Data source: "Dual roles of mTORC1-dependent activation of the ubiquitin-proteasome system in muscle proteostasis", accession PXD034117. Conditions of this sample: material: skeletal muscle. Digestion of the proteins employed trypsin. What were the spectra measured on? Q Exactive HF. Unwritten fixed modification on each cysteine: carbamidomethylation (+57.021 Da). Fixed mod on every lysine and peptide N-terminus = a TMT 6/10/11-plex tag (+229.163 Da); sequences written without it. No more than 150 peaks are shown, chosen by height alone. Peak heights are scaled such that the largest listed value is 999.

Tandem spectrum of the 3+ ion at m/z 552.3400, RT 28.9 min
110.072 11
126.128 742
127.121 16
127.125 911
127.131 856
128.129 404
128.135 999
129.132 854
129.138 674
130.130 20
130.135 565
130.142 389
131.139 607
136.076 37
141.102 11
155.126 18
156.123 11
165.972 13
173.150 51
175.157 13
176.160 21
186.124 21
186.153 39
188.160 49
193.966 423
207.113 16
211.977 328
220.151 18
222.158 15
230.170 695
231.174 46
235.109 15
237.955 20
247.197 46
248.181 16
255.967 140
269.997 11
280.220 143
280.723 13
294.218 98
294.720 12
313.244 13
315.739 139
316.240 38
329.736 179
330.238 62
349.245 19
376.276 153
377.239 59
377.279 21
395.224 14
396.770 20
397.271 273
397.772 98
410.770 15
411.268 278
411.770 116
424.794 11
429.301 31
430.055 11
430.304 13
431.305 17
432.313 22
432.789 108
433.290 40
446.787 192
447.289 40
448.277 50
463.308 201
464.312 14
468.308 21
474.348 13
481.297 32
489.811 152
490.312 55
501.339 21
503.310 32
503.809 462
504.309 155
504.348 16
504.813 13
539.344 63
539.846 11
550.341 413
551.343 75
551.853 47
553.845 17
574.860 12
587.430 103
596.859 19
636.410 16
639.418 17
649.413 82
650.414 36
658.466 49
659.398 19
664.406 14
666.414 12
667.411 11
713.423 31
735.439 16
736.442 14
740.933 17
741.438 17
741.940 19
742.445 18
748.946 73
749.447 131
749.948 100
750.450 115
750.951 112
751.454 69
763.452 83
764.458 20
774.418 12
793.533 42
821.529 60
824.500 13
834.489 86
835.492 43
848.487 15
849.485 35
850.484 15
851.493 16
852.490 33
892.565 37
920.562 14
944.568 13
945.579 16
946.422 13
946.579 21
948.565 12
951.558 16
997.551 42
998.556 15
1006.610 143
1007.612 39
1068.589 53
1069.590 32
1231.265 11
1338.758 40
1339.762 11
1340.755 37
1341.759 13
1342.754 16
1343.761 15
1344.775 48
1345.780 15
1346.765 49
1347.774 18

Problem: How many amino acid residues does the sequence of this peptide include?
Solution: 9 amino acid residues.

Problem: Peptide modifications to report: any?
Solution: None.

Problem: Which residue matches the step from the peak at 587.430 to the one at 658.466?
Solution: Delta = 71.036; match: alanine (A) (residue mass 71.037).

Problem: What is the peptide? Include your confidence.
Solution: KAYANVSSK, probability 0.90

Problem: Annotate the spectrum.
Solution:
  376.28 y1 +K
  463.31 y2 +S
  550.34 y3 +S
  649.41 y4 +V
  763.45 y5 +N
  834.49 y6 +A
  997.55 y7 +Y
  1068.59 y8 +A
  587.43 b1 +K
  294.22 b1^2
  658.47 b2 +A
  329.74 b2^2
  821.53 b3 +Y
  411.27 b3^2
  892.57 b4 +A
  446.79 b4^2
  1006.61 b5 +N
  503.81 b5^2
  596.86 b7^2 +VS
  793.53 a3
  207.11 internal AY-28
  235.11 internal AY
  136.08 imm Y
  230.17 cleaved tag
  126.13 tag reporter
  127.12 tag reporter
  127.13 tag reporter
  127.13 tag reporter
  128.13 tag reporter
  128.14 tag reporter
  129.13 tag reporter
  129.14 tag reporter
  130.13 tag reporter
  130.14 tag reporter
  130.14 tag reporter
  131.14 tag reporter
  231.17 cleaved tag isotope
  294.72 b1^2 isotope
  330.24 b2^2 isotope
  377.28 y1 isotope
  411.77 b3^2 isotope
  447.29 b4^2 isotope
  464.31 y2 isotope
  504.31 b5^2 isotope
  504.81 b5^2 2nd isotope
  551.34 y3 isotope
  650.41 y4 isotope
  764.46 y5 isotope
  835.49 y6 isotope
  998.56 y7 isotope
  1007.61 b5 isotope
  1069.59 y8 isotope

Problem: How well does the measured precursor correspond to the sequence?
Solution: The theoretical value, m/z 552.3414, yields a relative error of -2.5 ppm.

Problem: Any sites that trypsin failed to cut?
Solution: Cleavage did not occur after K1; the total is 1.